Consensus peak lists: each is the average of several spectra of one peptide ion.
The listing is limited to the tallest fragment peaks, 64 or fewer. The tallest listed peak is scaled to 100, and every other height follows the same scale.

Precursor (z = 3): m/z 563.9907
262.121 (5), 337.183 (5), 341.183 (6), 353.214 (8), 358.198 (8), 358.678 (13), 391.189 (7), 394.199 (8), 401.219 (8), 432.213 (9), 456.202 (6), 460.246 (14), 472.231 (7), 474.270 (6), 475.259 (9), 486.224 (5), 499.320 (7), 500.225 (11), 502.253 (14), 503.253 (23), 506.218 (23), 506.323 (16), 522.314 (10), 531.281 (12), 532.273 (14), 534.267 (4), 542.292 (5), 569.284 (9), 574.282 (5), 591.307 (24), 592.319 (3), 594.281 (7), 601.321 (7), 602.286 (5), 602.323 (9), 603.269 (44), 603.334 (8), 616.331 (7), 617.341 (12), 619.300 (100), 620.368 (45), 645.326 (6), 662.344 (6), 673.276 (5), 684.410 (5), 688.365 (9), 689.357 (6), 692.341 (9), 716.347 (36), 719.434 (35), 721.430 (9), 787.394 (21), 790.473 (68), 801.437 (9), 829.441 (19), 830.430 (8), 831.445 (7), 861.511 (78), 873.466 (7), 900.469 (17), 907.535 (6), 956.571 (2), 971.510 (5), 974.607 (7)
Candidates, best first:
- FDKDIPIAAVNFVLK	99%
Mods: none; Molecular formula: C81H128N18O21; Calculated mass: 1688.9501 Da; Intensity explained: 62%; Stretches of unproven order: F1-K3, F12-K15
Peak assignments: {"PIAA internal": 353.214, "b6++": 358.678, "b3": 391.189, "AVNF internal": 432.213, "VNFV internal": 460.246, "DKDI internal": 472.231, "NFVL internal": 474.270, "b4": 506.218, "y4": 506.323, "a5": 591.307, "a5 isotope": 592.319, "b5-NH3": 602.286, "y5-NH3": 603.334, "b5": 619.300, "y5": 620.368, "a6": 688.365, "a6 isotope": 689.357, "b6": 716.347, "y6": 719.434, "y7": 790.473, "a7": 801.437, "b7": 829.441, "y8": 861.511, "b8": 900.469, "b9": 971.510, "y9": 974.607}

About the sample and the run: Organism of origin: Zea mays. Fragmentation | CID.